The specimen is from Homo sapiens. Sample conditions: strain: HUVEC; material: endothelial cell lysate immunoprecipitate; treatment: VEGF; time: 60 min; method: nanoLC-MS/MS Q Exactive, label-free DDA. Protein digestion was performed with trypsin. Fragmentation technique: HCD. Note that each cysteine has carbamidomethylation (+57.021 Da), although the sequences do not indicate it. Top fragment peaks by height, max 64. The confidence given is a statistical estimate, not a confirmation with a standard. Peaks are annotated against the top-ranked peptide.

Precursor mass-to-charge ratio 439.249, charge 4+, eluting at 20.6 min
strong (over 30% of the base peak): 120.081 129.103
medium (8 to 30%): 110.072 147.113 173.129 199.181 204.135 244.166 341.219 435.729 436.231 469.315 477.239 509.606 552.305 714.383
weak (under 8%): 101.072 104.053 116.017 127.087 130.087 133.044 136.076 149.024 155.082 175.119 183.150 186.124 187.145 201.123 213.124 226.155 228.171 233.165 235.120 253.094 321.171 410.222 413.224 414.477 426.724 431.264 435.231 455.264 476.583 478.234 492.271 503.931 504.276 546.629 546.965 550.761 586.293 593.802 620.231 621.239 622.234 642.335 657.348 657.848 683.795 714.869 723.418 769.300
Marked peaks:
* 129.103 = y1-H2O
* 341.219 = y3
* 552.305 = y14(3+)
* 509.606 = y13(3+)
* 147.113 = y1
* 244.166 = y2
* 130.087 = y1-NH3
* 657.848 = y11(2+) iso1
* 657.348 = y11(2+)
* 104.053 = immonium M
* 504.276 = b13(3+)
* 226.155 = y2-H2O
* 455.264 = y4
* 476.583 = y12(3+)
* 101.072 = immonium Q
* 228.171 = b2
* 414.477 = y14(4+)
Best hit: VKVNKDDIQKMNPPK
Match probability: 0.99
Runners-up: none in contention
PTMs: none
Molecular formula: C76H132N22O23S
Matched intensity: 42%
Bond coverage: 8 of 14
Source protein: Myosin-9 (MYH9, P35579)
Protein positions: 65-79
Taxon: Homo sapiens
Stretches of unproven order: K5-M11